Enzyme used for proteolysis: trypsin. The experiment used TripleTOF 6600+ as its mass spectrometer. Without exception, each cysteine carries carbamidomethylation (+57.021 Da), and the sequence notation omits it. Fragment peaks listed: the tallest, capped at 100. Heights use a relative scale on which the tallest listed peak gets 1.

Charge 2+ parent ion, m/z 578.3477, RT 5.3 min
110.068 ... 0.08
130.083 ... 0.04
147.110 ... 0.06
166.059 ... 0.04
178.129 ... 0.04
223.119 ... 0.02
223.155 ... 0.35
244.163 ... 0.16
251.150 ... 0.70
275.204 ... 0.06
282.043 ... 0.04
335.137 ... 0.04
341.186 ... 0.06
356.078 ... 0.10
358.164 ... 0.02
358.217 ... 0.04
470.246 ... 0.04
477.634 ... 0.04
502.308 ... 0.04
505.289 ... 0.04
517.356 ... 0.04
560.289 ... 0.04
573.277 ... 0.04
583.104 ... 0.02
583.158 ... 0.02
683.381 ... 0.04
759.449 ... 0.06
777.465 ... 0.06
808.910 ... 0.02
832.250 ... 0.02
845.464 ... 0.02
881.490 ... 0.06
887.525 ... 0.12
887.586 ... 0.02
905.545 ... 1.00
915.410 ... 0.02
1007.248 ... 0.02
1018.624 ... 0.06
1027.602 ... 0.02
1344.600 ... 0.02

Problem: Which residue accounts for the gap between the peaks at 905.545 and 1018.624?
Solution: The gap is 113.079, which matches leucine or isoleucine (L/I), residue mass 113.084.

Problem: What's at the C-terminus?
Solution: Lysine, i.e. K.

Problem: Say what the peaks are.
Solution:
| m/z | ion |
|---|---|
| 147.110 | y1 +K |
| 275.204 | y2 +K |
| 905.545 | y7 |
| 1018.624 | y8 +L |
| 251.150 | b2 +HL |
| 881.490 | b7 |
| 505.289 | b8^2 +K |
| 130.083 | y1-17 |
| 887.525 | y7-18 |
| 223.155 | a2 |
| 110.068 | imm. H |

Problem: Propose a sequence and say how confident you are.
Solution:
- HLPYKIEKK (prob. 0.95)

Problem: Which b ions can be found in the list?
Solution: b2, b7 and b8.

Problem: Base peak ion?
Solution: Peak m/z 905.545 -> y7: the last 7 residues (PYKIEKK), charge 1+.

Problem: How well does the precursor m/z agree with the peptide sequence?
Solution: m/z (calc) = 578.3479; error = -0.3 ppm.

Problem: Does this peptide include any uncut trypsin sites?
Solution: 2, namely after K5 and K8.